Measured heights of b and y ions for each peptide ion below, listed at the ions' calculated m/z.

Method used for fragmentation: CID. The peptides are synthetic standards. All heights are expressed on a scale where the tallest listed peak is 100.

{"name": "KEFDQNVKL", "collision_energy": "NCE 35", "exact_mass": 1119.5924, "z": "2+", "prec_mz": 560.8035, "peaks": [[237.158, 1.00, "y(4)++"], [258.145, 4.00, "b(2)"], [260.197, 26.00, "y(2)"], [260.624, 5.00, "b(4)++"], [359.265, 5.00, "y(3)"], [381.674, 6.00, "b(6)++"], [405.213, 8.00, "b(3)"], [431.209, 6.00, "b(7)++"], [432.235, 1.00, "y(7)++"], [473.308, 7.00, "y(4)"], [495.256, 6.00, "b(8)++"], [520.240, 52.98, "b(4)"], [601.367, 37.99, "y(5)"], [648.299, 4.00, "b(5)"], [716.394, 11.00, "y(6)"], [762.342, 15.00, "b(6)"], [861.410, 100.00, "b(7)"], [863.462, 33.01, "y(7)"], [989.505, 8.00, "b(8)"], [992.505, 41.99, "y(8)"]]}

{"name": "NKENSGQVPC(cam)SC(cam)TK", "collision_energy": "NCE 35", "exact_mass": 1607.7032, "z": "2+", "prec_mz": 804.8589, "peaks": [[243.145, 1.00, "b(2)"], [372.188, 3.00, "b(3)"], [408.191, 1.00, "y(3)"], [486.231, 2.00, "b(4)"], [495.223, 3.00, "y(4)"], [573.263, 2.00, "b(5)"], [655.254, 3.00, "y(5)"], [747.837, 5.00, "y(13)++"], [752.307, 100.00, "y(6)"], [758.343, 5.00, "b(7)"], [851.375, 13.00, "y(7)"], [857.411, 38.99, "b(8)"], [979.434, 2.00, "y(8)"], [1036.455, 9.00, "y(9)"], [1114.495, 2.00, "b(10)"], [1123.487, 7.00, "y(10)"], [1201.527, 1.00, "b(11)"], [1237.530, 10.00, "y(11)"], [1366.573, 10.00, "y(12)"]]}

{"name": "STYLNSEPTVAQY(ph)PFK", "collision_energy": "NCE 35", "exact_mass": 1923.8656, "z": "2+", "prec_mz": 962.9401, "peaks": [[352.150, 2.00, "b(3)"], [391.234, 6.00, "y(3)"], [465.234, 3.00, "b(4)"], [579.277, 3.00, "b(5)"], [630.289, 2.00, "y(10)++"], [634.264, 7.00, "y(4)"], [666.309, 2.00, "b(6)"], [762.322, 2.00, "y(5)"], [787.369, 6.00, "y(13)++"], [795.352, 8.00, "b(7)"], [833.359, 32.01, "y(6)"], [868.900, 7.00, "y(14)++"], [932.428, 4.00, "y(7)"], [1033.475, 2.00, "y(8)"], [1092.521, 9.00, "b(10)"], [1130.528, 100.00, "y(9)"], [1163.558, 2.00, "b(11)"], [1259.571, 8.00, "y(10)"], [1291.616, 3.00, "b(12)"], [1346.603, 17.00, "y(11)"], [1460.646, 14.00, "y(12)"], [1534.646, 6.00, "b(13)"], [1573.730, 1.00, "y(13)"], [1778.767, 1.00, "b(15)"]]}

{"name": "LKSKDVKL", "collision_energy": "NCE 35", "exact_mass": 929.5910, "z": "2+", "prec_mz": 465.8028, "peaks": [[242.186, 28.56, "b(2)"], [260.197, 9.52, "y(2)"], [359.265, 66.65, "y(3)"], [400.255, 100.00, "b(7)++"], [409.261, 76.17, "y(7)++"], [457.313, 90.48, "b(4)"], [572.340, 47.61, "b(5)"], [671.409, 14.28, "b(6)"], [689.419, 85.69, "y(6)"], [799.504, 4.76, "b(7)"]]}

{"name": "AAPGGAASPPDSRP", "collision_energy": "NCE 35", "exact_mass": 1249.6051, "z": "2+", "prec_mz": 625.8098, "peaks": [[354.177, 3.00, "b(5)"], [425.214, 4.00, "b(6)"], [477.736, 2.00, "y(10)++"], [496.251, 20.00, "b(7)"], [554.773, 100.00, "y(12)++"], [755.368, 33.01, "y(7)"], [826.405, 7.00, "y(8)"], [897.442, 1.00, "y(9)"]]}

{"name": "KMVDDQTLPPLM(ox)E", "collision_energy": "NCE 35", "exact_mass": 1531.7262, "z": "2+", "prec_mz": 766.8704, "peaks": [[505.233, 2.00, "y(4)"], [602.285, 100.00, "y(5)"], [693.344, 4.00, "b(12)++"], [715.370, 1.00, "y(6)"], [818.371, 2.00, "b(7)"], [931.455, 98.00, "b(8)"], [1028.508, 2.00, "b(9)"], [1238.645, 3.00, "b(11)"]]}

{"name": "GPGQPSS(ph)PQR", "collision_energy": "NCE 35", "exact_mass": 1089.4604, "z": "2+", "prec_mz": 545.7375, "peaks": [[175.119, 3.00, "y(1)"], [212.103, 7.00, "b(3)"], [340.162, 56.98, "b(4)"], [376.160, 8.00, "y(6)++"], [400.230, 15.00, "y(3)"], [440.190, 2.00, "y(7)++"], [468.700, 14.00, "y(8)++"], [517.227, 5.00, "y(9)++"], [524.246, 17.00, "b(6)"], [567.229, 5.00, "y(4)"], [654.261, 7.00, "y(5)"], [691.245, 2.00, "b(7)"], [751.313, 100.00, "y(6)"], [916.356, 2.00, "b(9)"], [936.393, 3.00, "y(8)"]]}

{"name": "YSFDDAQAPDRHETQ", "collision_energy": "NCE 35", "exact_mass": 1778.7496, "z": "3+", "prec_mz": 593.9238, "peaks": [[251.103, 6.00, "b(2)"], [441.707, 2.00, "y(7)++"], [477.225, 2.00, "y(8)++"], [513.198, 2.00, "b(4)"], [541.255, 2.00, "y(9)++"], [576.773, 5.00, "y(10)++"], [634.287, 9.00, "y(11)++"], [691.800, 21.00, "y(12)++"], [765.334, 100.00, "y(13)++"], [766.824, 18.01, "b(13)++"], [808.850, 33.01, "y(14)++"], [817.348, 3.00, "b(14)++"], [882.406, 2.00, "y(7)"]]}